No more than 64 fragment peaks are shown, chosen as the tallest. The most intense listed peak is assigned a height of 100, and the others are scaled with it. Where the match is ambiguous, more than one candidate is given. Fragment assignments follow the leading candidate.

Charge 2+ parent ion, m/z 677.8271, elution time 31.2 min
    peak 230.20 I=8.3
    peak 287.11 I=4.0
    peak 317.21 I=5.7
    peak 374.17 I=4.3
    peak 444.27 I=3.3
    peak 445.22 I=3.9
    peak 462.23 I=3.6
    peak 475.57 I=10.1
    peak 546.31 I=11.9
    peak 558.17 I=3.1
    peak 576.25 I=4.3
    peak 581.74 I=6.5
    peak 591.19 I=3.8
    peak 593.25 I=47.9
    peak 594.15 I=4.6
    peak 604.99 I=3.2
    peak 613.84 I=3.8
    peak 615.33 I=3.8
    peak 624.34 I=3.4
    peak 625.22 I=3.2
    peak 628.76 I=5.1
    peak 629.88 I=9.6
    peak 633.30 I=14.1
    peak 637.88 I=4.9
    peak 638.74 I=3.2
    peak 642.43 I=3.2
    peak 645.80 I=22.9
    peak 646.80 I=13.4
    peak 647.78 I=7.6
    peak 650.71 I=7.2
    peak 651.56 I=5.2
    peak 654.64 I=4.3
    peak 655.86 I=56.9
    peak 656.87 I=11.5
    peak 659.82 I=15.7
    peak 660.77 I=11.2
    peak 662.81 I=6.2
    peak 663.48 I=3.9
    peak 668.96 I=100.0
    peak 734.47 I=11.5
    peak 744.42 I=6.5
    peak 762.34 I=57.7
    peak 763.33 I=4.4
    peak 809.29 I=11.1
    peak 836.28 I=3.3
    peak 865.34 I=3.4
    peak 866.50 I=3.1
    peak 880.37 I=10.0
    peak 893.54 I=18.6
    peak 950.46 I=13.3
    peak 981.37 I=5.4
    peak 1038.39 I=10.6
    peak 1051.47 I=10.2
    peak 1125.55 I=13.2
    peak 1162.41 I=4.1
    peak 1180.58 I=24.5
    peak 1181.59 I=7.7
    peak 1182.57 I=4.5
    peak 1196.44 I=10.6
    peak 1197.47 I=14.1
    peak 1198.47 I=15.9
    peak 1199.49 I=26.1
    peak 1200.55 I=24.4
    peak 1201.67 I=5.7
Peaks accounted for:
287.11 → y2-NH3
317.21 → b1
374.17 → b2
444.27 → y4-H2O
445.22 → y4-NH3
462.23 → y4
546.31 → b4
576.25 → y5-NH3
593.25 → y5
594.15 → y5 M+1
615.33 → b5-H2O
633.30 → b5
668.96 → prec-H2O++
744.42 → b6-H2O
762.34 → b6
763.33 → b6 M+1
809.29 → y7
880.37 → y8
893.54 → b7
950.46 → b8
981.37 → y9
1038.39 → y10
1051.47 → b9
1162.41 → b10-H2O
1180.58 → b10
1181.59 → b10 M+1
Proposed peptides:
* [TMT6plex]-SGTASEMGTER (confidence 99%)
Modified residues: a TMT 6/10/11-plex tag on the N-terminus; Precursor mass error: -0.1 ppm; Intensity explained: 51%; Backbone bonds with an ion: 10 of 10; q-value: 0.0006; Measured neutral mass: 1353.640 Da; Stretches of unproven order: none

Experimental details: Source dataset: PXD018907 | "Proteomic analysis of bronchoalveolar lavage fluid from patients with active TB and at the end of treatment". In terms of species, the sample is from Homo sapiens. The digesting enzyme was trypsin. Spectra were recorded on Orbitrap Fusion Lumos using CID fragmentation. Fragments were measured at unit resolution, so match them within 0.5 m/z.